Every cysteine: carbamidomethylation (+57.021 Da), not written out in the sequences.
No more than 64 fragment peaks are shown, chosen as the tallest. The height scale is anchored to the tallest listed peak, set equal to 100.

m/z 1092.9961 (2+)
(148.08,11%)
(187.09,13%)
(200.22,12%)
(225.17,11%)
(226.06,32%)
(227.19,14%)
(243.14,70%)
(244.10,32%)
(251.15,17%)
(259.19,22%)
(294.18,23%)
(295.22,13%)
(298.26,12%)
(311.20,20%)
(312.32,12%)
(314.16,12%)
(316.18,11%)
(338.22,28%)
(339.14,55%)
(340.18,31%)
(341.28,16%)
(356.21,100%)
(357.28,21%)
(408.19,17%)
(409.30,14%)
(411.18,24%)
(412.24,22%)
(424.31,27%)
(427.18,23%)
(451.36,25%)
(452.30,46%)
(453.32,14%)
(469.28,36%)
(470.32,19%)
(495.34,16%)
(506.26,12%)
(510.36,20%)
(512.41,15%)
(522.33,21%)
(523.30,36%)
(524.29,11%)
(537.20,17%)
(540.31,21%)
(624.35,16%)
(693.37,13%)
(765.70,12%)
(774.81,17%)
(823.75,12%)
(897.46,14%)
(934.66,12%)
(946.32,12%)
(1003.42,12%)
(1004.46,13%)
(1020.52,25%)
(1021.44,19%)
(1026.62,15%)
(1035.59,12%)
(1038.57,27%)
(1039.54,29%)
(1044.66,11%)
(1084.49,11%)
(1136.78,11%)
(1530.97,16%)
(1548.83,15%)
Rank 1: QNLLAPQNAVS(ph)SEETNDFK
Certainty: low
Close rivals: QNLLAPQNAVSS(ph)EETNDFK [low]
Protein match: Osteopontin (SPP1, P10451) | Location: 52-70 | Species: Homo sapiens | Neutral mass: 2183.978 Da
Identified fragments under the best match:
  294.18 y2+
  523.30 y4+
  624.35 y5+
  774.81 y13++
  243.14 b2+
  356.21 b3+
  469.28 b4+
  540.31 b5+
  506.26 y4-NH3+
  1038.57 y9-H3PO4+
  225.17 b2-H2O+
  226.06 b2-NH3+
  338.22 b3-H2O+
  339.14 b3-NH3+
  451.36 b4-H2O+
  452.30 b4-NH3+
  522.33 b5-H2O+
  512.41 a5+
  357.28 b3+ 13C
  453.32 b4-NH3+ 13C
  524.29 y4+ 13C

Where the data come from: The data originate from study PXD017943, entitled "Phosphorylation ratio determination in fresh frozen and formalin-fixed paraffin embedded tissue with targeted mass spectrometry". The sample under study is from Homo sapiens. Conditions of this sample: material: fresh frozen brain tissue; clinical group: glioblastoma multiforme. Tandem mass spectra were obtained on Orbitrap Fusion Lumos. Expect fragment mass errors of up to 0.5 m/z.